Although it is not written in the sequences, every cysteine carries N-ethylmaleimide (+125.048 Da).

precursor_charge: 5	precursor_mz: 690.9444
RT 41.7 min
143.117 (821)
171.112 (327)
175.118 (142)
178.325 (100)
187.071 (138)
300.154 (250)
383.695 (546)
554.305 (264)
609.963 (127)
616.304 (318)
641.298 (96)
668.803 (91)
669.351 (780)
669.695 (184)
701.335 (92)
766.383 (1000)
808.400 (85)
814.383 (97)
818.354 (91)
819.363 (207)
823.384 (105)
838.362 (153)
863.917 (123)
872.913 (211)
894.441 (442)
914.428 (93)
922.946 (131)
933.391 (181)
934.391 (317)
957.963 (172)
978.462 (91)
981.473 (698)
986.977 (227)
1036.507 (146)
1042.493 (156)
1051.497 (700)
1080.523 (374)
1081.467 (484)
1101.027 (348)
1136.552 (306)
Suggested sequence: AVEAEGQSHVPAERPEGAVTQAGVVSGAPDELHR
Confidence: 90%
PTMs: none; Elemental formula: C145H232N46O52; Monoisotopic mass: 3449.6924 Da; Precursor mass error: -2.0 ppm; Matched intensity: 54%
Fragment annotation:
175.118  y1
554.305  y4
766.383  y6
383.695  y6++
894.441  y8
981.473  y9
1080.523  y10
171.112  b2
300.154  b3
872.913  b17++
957.963  b19++
1136.552  b23++
986.977  y20-NH3++
863.917  b17-H2O++
143.117  a2
187.071  int(EG)

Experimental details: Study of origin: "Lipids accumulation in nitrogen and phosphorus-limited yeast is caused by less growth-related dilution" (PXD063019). The study covers Yarrowia lipolytica and Rhodotorula toruloides. Conditions of this sample: strain: IFO0880; material: cells; method: label-free data-dependent acquisition, Orbitrap Fusion Lumos. Digestion enzyme: trypsin. The peptide ions were fragmented by HCD.